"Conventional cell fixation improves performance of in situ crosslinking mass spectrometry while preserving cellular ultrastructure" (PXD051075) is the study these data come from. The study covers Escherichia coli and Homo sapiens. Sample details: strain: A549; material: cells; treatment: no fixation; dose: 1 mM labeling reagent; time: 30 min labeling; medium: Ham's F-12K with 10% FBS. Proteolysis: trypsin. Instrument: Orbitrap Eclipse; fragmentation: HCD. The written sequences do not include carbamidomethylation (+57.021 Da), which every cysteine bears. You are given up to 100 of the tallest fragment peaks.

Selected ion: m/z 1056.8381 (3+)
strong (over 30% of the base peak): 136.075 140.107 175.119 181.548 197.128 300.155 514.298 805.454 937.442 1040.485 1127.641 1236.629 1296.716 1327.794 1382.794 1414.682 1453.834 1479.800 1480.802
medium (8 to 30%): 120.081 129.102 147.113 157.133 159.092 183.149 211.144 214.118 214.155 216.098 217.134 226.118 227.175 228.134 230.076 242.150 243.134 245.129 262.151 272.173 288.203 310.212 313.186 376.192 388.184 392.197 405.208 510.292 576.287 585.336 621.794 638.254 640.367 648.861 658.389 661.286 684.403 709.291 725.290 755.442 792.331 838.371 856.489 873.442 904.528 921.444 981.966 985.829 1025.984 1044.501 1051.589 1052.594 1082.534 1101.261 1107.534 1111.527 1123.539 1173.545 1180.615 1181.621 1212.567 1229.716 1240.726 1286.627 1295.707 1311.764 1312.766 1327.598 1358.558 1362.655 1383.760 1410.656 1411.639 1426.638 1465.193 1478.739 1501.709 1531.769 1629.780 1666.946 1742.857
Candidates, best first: {"[Gln->pyro-Glu]-QLYEEEIRELQSQISDTSVVLSM[Oxidation]DNSR": 0.99}
Theoretical neutral mass: 3167.4929 Da; From protein: Keratin, type II cytoskeletal 8 (KRT8, P05787); Organism: Homo sapiens
Annotation: 136.075: imm(Y), 175.119: y1, 197.128: a2, 245.129: y2-NH3, 262.151: y2, 376.192: y3, 388.184: b3, 638.254: y5, 661.286: y6-CH4SO, 725.290: y6, 838.371: y7, 873.442: y8-CH4SO, 937.442: y8, 1044.501: b8, 1107.534: b19-H2O++, 1123.539: y10, 1173.545: b9, 1286.627: b10, 1362.655: y13-CH4SO, 1414.682: b11, 1426.638: y13, 1501.709: b12, 1629.780: b13, 1742.857: b14